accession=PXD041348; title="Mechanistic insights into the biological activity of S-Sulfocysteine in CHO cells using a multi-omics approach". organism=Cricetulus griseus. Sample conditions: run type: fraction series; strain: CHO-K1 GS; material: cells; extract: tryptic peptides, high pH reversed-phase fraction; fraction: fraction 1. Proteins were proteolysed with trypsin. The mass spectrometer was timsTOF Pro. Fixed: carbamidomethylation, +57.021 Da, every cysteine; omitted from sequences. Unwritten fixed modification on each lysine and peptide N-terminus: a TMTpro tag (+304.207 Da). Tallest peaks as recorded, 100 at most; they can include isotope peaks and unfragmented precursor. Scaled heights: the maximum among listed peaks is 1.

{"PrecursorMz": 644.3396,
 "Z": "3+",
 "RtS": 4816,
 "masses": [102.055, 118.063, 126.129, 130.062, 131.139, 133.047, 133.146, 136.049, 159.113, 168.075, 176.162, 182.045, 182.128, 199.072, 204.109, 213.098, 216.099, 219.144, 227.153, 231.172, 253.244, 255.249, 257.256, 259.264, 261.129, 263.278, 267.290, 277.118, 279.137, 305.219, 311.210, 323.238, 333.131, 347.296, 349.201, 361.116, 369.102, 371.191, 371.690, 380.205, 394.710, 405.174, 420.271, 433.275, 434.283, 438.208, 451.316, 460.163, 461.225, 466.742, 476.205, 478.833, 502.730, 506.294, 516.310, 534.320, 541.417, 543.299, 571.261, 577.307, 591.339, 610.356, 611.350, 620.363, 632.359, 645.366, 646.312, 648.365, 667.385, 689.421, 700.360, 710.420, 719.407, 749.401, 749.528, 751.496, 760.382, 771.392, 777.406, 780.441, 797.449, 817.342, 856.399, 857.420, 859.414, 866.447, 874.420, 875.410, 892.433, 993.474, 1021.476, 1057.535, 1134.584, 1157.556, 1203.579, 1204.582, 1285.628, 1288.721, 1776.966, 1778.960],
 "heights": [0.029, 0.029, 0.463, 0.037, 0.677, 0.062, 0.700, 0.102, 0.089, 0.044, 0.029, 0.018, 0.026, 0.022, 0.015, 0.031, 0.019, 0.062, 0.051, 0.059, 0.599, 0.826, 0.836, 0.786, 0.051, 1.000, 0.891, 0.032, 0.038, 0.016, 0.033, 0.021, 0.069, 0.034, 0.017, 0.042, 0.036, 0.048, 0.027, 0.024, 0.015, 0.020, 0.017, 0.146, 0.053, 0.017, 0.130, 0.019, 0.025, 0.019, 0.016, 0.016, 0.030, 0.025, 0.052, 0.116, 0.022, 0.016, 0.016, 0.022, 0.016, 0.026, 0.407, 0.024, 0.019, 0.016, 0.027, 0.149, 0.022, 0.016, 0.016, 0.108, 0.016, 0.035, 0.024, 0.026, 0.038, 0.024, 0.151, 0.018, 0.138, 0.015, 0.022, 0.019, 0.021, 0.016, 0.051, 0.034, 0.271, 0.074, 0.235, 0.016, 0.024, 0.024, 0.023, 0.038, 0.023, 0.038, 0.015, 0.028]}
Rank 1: QTNEDELSVCK (high)
Formula: C68[13C]14H137N17[15N]4O29S
Monoisotopic mass: 1929.9963 Da
Error: +0.4 ppm
Bond coverage: 10 of 10
Order not fixed by the main ion series: none
Ions assigned: 133.146 (reporter), 131.139 (reporter), 126.129 (reporter), 611.350 (y2), 892.433 (b5), 1021.476 (b6), 777.406 (b4), 648.365 (b3), 433.275 (b1), 797.449 (y4), 451.316 (y1), 534.320 (b2), 710.420 (y3), 993.474 (a6), 516.310 (b2-H2O), 874.420 (b5-H2O), 760.382 (b4-NH3), 875.410 (b5-NH3), 102.055 (imm. E), 620.363 (a3), 1203.579 (b8-H2O)